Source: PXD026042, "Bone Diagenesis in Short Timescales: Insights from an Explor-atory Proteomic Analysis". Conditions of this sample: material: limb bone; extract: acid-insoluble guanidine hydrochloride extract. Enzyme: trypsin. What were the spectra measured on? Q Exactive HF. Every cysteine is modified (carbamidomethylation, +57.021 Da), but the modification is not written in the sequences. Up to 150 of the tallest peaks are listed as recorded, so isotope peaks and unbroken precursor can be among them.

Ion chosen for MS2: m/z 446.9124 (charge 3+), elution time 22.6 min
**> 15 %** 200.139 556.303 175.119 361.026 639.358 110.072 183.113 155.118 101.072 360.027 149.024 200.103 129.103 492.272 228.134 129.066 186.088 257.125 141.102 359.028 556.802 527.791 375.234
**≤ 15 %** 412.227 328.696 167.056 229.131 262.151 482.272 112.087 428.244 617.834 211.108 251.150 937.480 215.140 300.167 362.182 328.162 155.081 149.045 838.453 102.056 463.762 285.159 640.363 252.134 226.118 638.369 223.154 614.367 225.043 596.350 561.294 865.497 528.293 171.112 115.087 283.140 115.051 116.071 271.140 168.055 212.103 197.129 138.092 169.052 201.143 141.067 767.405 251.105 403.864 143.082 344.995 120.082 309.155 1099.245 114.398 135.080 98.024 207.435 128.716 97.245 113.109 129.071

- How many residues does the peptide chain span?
  Number of residues: 13.

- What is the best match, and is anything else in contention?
  NLGAGAAQPLRDR
Estimated probability: 0.99

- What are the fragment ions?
  200.139 -> a2 | 556.303 -> y11++ | 175.119 -> y1 | 639.358 -> y5-NH3 | 101.072 -> immonium Q | 200.103 -> internal AGA | 492.272 -> y9++ | 228.134 -> b2 | 186.088 -> internal GAG | 257.125 -> internal GAGA | 556.802 -> y11++ isotope | 527.791 -> y10++ | 328.696 -> y5++ | 482.272 -> internal PLRD | 112.087 -> immonium R-NH3 | 428.244 -> y7++ | 211.108 -> b2-NH3 | 328.162 -> internal GAAQ | 838.453 -> y7-NH3 | 463.762 -> y8++ | 285.159 -> b3 | 640.363 -> y5-NH3 isotope | 638.369 -> y5-H2O | 528.293 -> y10++ isotope | 271.140 -> internal AAQ | 201.143 -> a2 isotope

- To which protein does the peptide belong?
  Apolipoprotein E (Apoe, P02650, Rattus norvegicus), residues 204 to 216; it is shared, with other genes numbering 1.

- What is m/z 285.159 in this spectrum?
  m/z 285.159, ion b3, the first 3 residues (NLG), charge 1+.